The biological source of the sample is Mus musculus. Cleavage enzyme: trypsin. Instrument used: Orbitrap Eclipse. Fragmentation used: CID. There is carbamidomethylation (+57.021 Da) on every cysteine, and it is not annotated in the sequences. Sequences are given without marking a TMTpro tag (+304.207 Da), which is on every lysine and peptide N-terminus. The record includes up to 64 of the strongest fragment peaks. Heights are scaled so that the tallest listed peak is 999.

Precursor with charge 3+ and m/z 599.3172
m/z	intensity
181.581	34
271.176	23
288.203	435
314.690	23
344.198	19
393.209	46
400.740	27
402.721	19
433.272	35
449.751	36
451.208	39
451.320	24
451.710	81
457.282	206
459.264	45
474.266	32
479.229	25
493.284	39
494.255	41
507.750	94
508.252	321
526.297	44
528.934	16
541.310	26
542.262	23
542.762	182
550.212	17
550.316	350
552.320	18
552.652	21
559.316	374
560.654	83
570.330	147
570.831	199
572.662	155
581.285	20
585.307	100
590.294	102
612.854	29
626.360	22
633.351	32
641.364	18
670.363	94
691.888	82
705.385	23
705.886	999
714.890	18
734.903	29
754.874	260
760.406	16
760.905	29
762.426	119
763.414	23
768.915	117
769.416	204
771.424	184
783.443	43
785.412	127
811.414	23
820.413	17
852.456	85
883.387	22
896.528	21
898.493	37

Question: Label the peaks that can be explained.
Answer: 288.20 y2; 474.27 y4; 344.20 y6 2+; 400.74 y7 2+; 457.28 y8 2+; 570.33 y10 2+; 433.27 b1; 883.39 b5; 754.87 b11 2+; 811.41 b12 2+; 271.18 y2-NH3; 670.36 y6-NH3; 783.44 y7-NH3; 896.53 y8-NH3; 633.35 y12-H3PO4 2+; 559.32 b3-H3PO4; 785.41 b5-H3PO4; 898.49 b6-H3PO4; 612.85 b9-H3PO4 2+; 641.36 b10-H3PO4 2+; 705.89 b11-H3PO4 2+; 762.43 b12-H3PO4 2+; 570.83 y10 2+ isotope

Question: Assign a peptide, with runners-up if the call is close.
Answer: QGS[Phospho]PELLGRGELR (99%)

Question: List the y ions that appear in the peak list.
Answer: y2, y4, y6, y7, y8 and y10.

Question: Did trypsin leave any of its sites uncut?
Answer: Missed sites: 1, after R9.

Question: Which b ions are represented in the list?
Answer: b1, b5, b11 and b12.